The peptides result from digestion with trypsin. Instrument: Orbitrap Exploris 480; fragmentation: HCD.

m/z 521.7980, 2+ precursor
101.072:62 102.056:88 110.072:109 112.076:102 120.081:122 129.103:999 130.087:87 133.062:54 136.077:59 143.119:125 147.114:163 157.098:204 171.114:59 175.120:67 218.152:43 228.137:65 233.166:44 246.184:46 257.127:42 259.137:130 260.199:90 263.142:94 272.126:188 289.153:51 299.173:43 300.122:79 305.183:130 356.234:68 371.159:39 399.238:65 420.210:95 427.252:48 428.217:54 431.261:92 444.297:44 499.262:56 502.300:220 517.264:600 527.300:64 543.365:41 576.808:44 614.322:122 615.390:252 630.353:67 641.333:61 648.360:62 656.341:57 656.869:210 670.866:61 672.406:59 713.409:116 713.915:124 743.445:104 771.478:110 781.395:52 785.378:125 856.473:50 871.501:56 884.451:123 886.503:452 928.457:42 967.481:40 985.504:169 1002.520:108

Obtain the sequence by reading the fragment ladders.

The 2+ precursor ion, m/z 521.7980, has neutral mass 1041.581 Da.

y series, reading in from the C-terminus, initial value water plus a proton (19.018):
y1 147.114: +128.096 = K
y2 246.184: +99.070 = V
y4 431.261: +185.077 = maybe A + N, or G + Q; order not shown
y5 502.300: +71.039 = A
y6 615.390: +113.090 = L/I
Delta mass, final y ion to intact peptide (MH+): 427.20 = a gap, not read here

b-ion ladder, read starting at the N-terminus, from a single proton (1.007):
b2 171.114: +170.107 = maybe A + V, or G + L/I; order not shown
b3 228.137: +57.023 = G
b4 299.173: +71.036 = A
b5 428.217: +129.044 = E

These steps get as far as <170.107>GAELA<185.077>VK, leaving the gaps open. Any L could be I.

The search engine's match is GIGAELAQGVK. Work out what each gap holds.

170.107 = GI (calculated 170.106)
185.077 = QG (calculated 185.080)
Peptide mass: 1041.582 Da (calculated).

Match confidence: 90%
Assignments:
101.072,immonium Q
102.056,immonium E
129.103,y1-H2O+
130.087,y1-NH3+
143.119,a2+
147.114,y1+
171.114,b2+
228.137,b3+
246.184,y2+
299.173,b4+
399.238,y8-H2O++
428.217,b5+
431.261,y4+
502.300,y5+
615.390,y6+
Probable co-eluting peptide: RLEQEEVTKGGIIIPDSAK/4 at m/z 521.54, with y2+ 218.152, y3+ 305.183, y4+ 420.210, y5+ 517.264, b4+ 527.300, y6+ 630.353, b5+ 656.341, b7+ 884.451, b8+ 985.504